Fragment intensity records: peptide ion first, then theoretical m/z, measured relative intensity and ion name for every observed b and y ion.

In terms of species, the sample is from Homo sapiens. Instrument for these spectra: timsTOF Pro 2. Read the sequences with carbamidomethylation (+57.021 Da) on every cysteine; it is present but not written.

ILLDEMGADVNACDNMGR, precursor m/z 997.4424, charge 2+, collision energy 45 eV
1410.556 ... 35 = y13
1279.515 ... 40 = y12
1222.494 ... 53 = y11
1151.457 ... 42 = y10
1057.523 ... 55 = b10
1036.430 ... 46 = y9
958.455 ... 60 = b9
937.361 ... 46 = y8
843.428 ... 59 = b8
823.319 ... 63 = y7
772.391 ... 43 = b7
752.281 ... 18 = y6
715.370 ... 57 = b6
592.251 ... 77 = y5
584.329 ... 78 = b5
477.224 ... 59 = y4
455.286 ... 70 = b4
363.181 ... 66 = y3
227.175 ... 100 = b2

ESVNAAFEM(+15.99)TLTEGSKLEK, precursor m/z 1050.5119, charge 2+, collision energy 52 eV
1583.689 ... 9 = b15
1105.610 ... 56 = y10
1004.562 ... 32 = y9
891.478 ... 42 = y8
848.378 ... 81 = b8
790.430 ... 89 = y7
661.388 ... 83 = y6
604.366 ... 100 = y5
572.267 ... 61 = b6
501.230 ... 63 = b5

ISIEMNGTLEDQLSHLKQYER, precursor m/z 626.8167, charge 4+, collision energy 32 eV
1096.026 ... 66 = y18++
1088.529 ... 60 = b10
1060.553 ... 32 = y8
908.963 ... 52 = y15++
880.452 ... 45 = y14++
836.462 ... 53 = y6
829.928 ... 75 = y13++
773.386 ... 75 = y12++
745.355 ... 49 = b7
723.378 ... 29 = y5
708.865 ... 66 = y11++
651.352 ... 60 = y10++
487.264 ... 100 = y7++
443.250 ... 55 = b4

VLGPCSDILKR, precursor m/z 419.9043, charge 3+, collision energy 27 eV
1045.546 ... 23 = y9
988.524 ... 32 = y8
891.472 ... 84 = y7
731.441 ... 28 = y6
644.409 ... 42 = y5
529.382 ... 51 = y4
527.265 ... 100 = b5
523.277 ... 47 = y9++
494.766 ... 100 = y8++
416.298 ... 91 = y3